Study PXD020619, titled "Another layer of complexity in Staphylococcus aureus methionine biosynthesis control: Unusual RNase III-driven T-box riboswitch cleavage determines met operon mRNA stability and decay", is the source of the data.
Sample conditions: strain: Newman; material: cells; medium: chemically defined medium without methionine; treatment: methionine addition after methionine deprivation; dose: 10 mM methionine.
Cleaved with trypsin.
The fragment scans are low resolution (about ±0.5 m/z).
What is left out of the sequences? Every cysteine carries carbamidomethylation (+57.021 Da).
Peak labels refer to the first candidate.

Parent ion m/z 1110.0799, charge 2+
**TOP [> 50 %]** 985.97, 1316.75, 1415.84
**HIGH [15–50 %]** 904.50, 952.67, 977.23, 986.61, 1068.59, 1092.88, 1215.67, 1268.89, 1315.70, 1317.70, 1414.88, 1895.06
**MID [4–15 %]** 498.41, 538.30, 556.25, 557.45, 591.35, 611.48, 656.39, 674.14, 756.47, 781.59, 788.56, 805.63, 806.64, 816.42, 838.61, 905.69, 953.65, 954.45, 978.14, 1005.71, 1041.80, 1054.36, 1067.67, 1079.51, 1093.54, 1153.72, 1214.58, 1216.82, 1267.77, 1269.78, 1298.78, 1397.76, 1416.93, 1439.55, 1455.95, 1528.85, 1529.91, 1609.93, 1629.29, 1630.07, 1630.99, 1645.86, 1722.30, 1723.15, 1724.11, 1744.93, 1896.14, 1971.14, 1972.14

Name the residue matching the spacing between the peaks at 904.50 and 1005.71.
Measured gap 101.21 versus residue mass 101.05: a match to threonine (T).

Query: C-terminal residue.
That is lysine (K).

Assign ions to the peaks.
498.41 is y5, 611.48 is y6, 781.59 is y8, 838.61 is y9, 952.67 is y10, 1067.67 is y11, 1214.58 is y12, 1315.70 is y13, 1414.88 is y14, 985.97 is y19++, 591.35 is b5, 805.63 is b7, 904.50 is b8, 1005.71 is b9, 1267.77 is b11, 1298.78 is y13-NH3, 1397.76 is y14-NH3, 788.56 is b7-NH3, 905.69 is b8 13C, 953.65 is y10 13C

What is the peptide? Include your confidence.
LK[Label:13C(6)15N(2)]PEDTIVTFDNGGIIGDGNK[Label:13C(6)15N(2)]
P(correct): 99%
Could also be: -

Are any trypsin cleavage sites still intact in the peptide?
No missed cleavages.

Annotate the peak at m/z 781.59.
The signal at m/z 781.59 is annotated y8: the last 8 residues (GIIGDGNK), charge 1+.